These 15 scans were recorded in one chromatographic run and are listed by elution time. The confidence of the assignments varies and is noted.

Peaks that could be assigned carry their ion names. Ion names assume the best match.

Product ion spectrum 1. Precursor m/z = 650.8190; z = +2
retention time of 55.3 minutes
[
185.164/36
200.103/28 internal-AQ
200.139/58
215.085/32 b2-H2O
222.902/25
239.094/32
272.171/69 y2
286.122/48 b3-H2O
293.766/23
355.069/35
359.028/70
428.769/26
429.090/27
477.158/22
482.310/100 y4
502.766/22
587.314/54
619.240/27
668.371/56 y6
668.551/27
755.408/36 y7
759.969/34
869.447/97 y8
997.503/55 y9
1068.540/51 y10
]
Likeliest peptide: MTAQNSGEPIPR (99%)
Chemical formula: C53H89N17O19S | Calculated monoisotopic mass: 1299.6241 Da | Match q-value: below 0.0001 | Protein's organism: Chlorobaculum tepidum

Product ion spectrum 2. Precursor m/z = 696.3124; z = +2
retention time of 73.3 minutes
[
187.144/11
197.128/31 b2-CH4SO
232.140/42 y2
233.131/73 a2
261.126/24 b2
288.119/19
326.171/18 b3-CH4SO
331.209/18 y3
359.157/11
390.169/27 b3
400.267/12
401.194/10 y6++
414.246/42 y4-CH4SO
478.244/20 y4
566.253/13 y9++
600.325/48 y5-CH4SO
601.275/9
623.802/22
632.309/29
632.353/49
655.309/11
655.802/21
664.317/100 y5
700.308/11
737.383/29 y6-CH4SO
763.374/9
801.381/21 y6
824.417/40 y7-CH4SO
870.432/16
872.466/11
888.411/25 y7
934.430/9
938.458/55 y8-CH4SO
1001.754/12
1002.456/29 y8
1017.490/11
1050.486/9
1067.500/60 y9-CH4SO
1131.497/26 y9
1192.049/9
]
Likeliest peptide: M[Oxidation]LENSHWM[Oxidation]VGR (99%)
Chemical formula: C58H90N18O18S2 | Calculated monoisotopic mass: 1390.6122 Da | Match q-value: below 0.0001 | Protein's organism: Chlorobaculum tepidum

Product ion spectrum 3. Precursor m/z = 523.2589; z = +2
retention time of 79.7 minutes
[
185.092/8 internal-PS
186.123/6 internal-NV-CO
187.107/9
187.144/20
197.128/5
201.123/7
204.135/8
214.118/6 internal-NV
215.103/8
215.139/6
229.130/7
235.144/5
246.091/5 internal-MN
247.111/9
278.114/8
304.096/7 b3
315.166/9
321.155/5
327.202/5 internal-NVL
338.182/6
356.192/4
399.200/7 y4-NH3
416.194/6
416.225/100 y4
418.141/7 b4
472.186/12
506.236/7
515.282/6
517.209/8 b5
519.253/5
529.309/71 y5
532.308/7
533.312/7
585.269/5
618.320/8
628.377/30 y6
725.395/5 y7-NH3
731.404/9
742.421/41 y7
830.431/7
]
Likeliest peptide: DGMNVLPSGR (90%)
Chemical formula: C42H72N14O15S | Calculated monoisotopic mass: 1044.5022 Da | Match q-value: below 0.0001 | Protein's organism: Chlorobaculum tepidum

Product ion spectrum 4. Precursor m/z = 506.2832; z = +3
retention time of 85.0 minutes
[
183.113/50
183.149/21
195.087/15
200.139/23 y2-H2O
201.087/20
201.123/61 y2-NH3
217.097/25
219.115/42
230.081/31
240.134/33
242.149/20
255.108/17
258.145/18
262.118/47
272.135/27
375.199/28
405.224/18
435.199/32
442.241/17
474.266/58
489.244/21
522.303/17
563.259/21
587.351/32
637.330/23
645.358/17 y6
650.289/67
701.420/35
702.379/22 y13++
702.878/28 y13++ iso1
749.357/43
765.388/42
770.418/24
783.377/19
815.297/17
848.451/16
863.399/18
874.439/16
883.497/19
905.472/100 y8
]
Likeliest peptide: IGIAEKPYLNEAAK (60%)

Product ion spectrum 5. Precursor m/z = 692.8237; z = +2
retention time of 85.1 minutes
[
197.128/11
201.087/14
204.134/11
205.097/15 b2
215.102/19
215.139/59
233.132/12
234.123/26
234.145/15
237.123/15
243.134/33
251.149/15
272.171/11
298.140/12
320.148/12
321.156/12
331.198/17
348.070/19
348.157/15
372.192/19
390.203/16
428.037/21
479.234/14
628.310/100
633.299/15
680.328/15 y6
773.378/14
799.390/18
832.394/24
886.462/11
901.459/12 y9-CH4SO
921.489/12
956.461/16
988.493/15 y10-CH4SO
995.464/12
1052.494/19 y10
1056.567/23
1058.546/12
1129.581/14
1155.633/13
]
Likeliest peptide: GFQSGDLSM[Oxidation]IGEK (90%)
Chemical formula: C58H93N15O22S | Calculated monoisotopic mass: 1383.6340 Da | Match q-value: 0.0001 | Protein's organism: Chlorobaculum tepidum

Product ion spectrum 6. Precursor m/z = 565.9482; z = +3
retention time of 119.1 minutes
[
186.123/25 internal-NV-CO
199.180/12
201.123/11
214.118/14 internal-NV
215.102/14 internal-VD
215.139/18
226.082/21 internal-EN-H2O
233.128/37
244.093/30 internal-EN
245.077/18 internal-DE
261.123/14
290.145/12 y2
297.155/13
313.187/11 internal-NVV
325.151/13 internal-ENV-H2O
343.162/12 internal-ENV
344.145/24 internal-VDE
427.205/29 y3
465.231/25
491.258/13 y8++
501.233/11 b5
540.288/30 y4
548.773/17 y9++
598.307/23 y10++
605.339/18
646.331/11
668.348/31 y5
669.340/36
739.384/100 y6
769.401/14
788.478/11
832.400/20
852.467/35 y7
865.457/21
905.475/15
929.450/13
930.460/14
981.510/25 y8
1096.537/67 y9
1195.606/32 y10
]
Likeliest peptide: SAENVVDEIAQLHDR (99%)
Chemical formula: C70H114N22O27 | Calculated monoisotopic mass: 1694.8224 Da | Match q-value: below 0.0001 | Protein's organism: Chlorobaculum tepidum

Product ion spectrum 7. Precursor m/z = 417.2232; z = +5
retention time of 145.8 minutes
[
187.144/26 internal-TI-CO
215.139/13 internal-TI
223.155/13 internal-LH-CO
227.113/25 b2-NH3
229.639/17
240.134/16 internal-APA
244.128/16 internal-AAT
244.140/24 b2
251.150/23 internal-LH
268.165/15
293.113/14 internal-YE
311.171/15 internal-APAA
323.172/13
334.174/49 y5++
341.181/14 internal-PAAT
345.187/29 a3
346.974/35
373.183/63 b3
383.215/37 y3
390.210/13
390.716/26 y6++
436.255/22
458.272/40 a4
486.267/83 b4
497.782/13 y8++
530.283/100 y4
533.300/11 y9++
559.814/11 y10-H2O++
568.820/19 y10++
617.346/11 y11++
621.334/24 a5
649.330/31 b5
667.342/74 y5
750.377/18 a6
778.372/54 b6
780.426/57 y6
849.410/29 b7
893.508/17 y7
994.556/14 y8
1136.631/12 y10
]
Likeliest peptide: SREIYEAPAATILHFAHR (99%)
Chemical formula: C94H144N28O26 | Calculated monoisotopic mass: 2081.0807 Da | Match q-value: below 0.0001 | Protein's organism: Chlorobaculum tepidum

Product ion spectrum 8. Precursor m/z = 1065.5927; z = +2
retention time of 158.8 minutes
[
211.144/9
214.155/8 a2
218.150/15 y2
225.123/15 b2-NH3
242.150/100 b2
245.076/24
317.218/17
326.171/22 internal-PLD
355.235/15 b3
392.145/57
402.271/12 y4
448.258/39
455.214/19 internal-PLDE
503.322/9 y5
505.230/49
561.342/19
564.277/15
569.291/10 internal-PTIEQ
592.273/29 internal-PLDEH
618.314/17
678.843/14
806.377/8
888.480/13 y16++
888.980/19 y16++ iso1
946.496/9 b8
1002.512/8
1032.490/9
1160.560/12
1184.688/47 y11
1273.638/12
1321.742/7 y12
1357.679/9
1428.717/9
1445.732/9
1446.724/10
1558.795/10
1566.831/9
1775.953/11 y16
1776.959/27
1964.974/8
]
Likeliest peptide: IQIPLDEHPTIEQLTALAK (90%)
Chemical formula: C96H160N24O30 | Calculated monoisotopic mass: 2129.1732 Da | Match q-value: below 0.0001 | Protein's organism: Chlorobaculum tepidum

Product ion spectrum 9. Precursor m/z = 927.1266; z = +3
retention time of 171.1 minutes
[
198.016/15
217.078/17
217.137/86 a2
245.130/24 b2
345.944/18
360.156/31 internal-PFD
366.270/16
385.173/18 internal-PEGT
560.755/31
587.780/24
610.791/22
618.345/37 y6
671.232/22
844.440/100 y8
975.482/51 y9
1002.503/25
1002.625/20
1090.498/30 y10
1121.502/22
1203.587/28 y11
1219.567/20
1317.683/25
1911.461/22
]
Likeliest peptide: MLPFDNKNEFQVIIDMPEGTALEK (90%)
Chemical formula: C124H195N29O39S2 | Calculated monoisotopic mass: 2778.3608 Da | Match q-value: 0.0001 | Protein's organism: Chlorobaculum tepidum

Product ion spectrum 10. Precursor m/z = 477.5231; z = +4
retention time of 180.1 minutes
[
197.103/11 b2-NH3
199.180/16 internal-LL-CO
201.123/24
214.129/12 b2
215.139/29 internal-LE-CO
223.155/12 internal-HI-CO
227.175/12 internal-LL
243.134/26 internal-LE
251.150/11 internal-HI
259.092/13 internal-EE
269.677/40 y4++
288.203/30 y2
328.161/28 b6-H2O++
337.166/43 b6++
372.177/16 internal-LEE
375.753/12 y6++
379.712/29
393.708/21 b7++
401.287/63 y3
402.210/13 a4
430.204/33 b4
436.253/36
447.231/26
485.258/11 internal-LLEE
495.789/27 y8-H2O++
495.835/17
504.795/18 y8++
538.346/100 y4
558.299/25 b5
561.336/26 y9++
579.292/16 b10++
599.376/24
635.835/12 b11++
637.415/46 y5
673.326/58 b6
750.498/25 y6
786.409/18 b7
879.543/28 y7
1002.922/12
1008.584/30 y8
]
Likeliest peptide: GRSEKDLLEELVHIIR (99%)
Chemical formula: C83H143N25O26 | Calculated monoisotopic mass: 1906.0636 Da | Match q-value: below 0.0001 | Protein's organism: Chlorobaculum tepidum

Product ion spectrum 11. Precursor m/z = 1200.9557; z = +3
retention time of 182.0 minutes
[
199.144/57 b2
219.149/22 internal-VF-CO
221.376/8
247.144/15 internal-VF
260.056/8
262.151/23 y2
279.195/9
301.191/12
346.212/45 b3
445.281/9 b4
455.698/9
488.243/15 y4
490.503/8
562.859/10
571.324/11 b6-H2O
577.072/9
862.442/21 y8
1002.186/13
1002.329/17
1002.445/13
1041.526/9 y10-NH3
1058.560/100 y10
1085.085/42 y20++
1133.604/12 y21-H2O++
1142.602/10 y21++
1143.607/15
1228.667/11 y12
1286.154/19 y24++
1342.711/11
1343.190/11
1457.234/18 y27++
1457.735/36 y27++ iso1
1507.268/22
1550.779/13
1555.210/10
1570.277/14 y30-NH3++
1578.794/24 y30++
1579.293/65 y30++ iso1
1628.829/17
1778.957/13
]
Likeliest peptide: VVFVGSVNDITADDLRTEAEQLGIPVGGFLPESR (90%)
Chemical formula: C159H254N42O53 | Calculated monoisotopic mass: 3599.8471 Da | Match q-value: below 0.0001 | Protein's organism: Chlorobaculum tepidum

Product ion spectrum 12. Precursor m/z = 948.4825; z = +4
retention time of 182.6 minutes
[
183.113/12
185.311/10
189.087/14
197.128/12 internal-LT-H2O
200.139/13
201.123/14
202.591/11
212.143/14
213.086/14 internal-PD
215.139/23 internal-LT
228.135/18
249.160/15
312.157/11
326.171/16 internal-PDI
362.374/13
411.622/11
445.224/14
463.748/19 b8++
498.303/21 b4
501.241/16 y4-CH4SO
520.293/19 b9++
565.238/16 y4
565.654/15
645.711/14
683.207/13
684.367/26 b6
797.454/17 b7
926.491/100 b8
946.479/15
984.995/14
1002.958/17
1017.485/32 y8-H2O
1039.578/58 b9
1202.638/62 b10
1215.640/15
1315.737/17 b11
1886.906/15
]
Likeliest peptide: RLIDGEIEIYILTTQPDIAIDMNKEIIDM[Oxidation]ENR (85%)
Chemical formula: C164H272N42O56S2 | Calculated monoisotopic mass: 3789.9169 Da | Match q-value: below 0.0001 | Protein's organism: Chlorobaculum tepidum

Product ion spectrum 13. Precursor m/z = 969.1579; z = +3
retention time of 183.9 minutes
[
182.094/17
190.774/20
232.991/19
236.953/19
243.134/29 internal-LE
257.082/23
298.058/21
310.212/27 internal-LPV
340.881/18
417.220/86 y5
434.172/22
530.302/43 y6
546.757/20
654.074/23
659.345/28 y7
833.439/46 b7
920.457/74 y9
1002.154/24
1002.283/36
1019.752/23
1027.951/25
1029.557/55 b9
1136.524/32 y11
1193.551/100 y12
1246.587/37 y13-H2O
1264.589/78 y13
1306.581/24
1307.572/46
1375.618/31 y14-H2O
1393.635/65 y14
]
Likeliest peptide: VKTEDFLPVLEAAVEAGTDNFEIGGGAR (90%)
Chemical formula: C128H201N33O44 | Calculated monoisotopic mass: 2904.4505 Da | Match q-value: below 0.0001 | Protein's organism: Chlorobaculum tepidum

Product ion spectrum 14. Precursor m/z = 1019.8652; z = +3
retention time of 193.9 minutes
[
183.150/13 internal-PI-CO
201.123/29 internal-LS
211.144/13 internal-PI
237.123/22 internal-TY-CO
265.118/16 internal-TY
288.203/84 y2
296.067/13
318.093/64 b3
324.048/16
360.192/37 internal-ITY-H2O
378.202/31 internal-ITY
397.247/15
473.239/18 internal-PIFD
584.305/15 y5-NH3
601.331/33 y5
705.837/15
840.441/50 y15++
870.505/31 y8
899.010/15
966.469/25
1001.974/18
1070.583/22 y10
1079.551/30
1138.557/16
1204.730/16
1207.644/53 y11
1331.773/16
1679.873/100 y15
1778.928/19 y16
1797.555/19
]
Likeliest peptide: SDDLSASIITYIVPIFDHAEGVIPTDLR (90%)
Chemical formula: C138H217N33O45 | Calculated monoisotopic mass: 3056.5706 Da | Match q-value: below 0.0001 | Protein's organism: Chlorobaculum tepidum

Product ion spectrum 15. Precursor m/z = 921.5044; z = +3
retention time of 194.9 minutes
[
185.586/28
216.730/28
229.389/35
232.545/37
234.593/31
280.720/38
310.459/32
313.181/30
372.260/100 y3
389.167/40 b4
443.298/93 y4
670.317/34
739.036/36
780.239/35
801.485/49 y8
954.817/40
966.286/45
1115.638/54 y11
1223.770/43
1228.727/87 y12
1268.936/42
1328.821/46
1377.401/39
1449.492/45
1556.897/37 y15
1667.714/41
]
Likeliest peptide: TATDLIGSFTGAATQVLQSVSSAIAPKK (90%)
Chemical formula: C121H204N32O41 | Calculated monoisotopic mass: 2761.4862 Da | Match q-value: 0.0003 | Protein's organism: Chlorobaculum tepidum

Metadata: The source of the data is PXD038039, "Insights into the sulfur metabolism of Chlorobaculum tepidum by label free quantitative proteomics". organism=Chlorobaculum tepidum TLS. Sample details: material: whole cell lysate; time: 20 hours post incubation. Enzymatic digestion was performed using trypsin. Fragmentation by HCD.